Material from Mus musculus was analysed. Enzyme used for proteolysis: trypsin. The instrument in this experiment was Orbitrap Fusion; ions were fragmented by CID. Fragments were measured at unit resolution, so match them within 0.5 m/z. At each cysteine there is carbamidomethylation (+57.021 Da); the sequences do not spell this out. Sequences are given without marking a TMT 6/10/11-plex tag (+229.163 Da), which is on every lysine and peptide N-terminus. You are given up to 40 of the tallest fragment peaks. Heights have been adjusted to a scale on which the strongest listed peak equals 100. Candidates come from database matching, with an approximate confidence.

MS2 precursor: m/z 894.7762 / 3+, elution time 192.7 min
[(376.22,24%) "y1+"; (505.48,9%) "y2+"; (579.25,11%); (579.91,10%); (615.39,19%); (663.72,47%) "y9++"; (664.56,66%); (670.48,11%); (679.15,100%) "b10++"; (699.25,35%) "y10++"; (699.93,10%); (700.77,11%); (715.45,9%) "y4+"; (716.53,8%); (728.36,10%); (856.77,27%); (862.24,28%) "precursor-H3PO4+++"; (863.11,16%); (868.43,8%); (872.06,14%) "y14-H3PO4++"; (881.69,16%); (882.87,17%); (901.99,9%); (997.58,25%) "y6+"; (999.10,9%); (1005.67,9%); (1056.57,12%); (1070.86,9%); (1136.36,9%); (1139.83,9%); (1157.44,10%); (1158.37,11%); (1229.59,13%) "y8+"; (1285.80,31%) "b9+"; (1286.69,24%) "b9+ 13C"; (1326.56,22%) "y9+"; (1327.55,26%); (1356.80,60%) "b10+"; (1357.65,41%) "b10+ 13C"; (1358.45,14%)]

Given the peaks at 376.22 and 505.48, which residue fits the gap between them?
They sit 129.26 apart, and that matches glutamate (E) (residue mass 129.04).

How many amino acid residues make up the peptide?
Length: 19 residues.

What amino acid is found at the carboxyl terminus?
Lysine, i.e. K.

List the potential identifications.
#1 LSPWEDLSQAPTMDS[Phospho]PLEK | secure, 99%

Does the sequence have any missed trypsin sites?
No.

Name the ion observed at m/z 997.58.
The peak at m/z 997.58 is y6+: the last 6 residues (DSPLEK), charge 1+.

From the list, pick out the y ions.
y1, y2, y4, y6, y8, y9 and y10.

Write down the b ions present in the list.
b9 and b10.